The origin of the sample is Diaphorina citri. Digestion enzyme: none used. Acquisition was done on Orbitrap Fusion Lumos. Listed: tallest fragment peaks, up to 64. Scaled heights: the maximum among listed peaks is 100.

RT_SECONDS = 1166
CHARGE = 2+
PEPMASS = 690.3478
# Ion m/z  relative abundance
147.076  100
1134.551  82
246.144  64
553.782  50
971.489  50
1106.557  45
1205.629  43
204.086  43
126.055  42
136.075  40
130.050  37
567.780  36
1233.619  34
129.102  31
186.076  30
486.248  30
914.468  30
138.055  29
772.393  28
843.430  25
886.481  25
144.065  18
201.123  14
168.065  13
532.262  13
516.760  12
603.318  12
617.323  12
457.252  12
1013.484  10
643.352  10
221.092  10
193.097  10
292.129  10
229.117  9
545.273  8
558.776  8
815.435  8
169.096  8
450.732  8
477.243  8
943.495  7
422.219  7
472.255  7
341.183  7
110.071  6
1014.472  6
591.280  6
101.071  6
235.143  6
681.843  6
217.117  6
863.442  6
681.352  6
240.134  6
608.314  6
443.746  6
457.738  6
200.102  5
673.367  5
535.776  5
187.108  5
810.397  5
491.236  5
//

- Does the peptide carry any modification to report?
  No modification to report.

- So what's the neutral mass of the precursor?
  With 1.00728 as the proton mass, (m/z − 1.00728) × 2 = 1378.681 Da.

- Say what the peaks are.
  y1 = 147.076, b11 = 1134.551, y2 = 246.144, b10 = 971.489, a11 = 1106.557, a12 = 1205.629, Y immonium = 136.075, y1-NH3 = 130.050, b11++ = 567.780, b12 = 1233.619, b10++ = 486.248, b9 = 914.468, b7 = 772.393, b8 = 843.430, b4 = 457.252, b6 = 643.352, internal GY = 221.092, internal GY-CO = 193.097, internal AGY = 292.129, y2-NH3 = 229.117, b11-H2O++ = 558.776, a8 = 815.435, internal SV-H2O = 169.096, b10-H2O++ = 477.243, a10 = 943.495, b8++ = 422.219, y6-NH3 = 591.280, Q immonium = 101.071, b9++ = 457.738, internal AAG = 200.102, internal SV = 187.108

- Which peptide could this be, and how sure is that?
  GRKDSVEAAGYVQ (confidence 99%)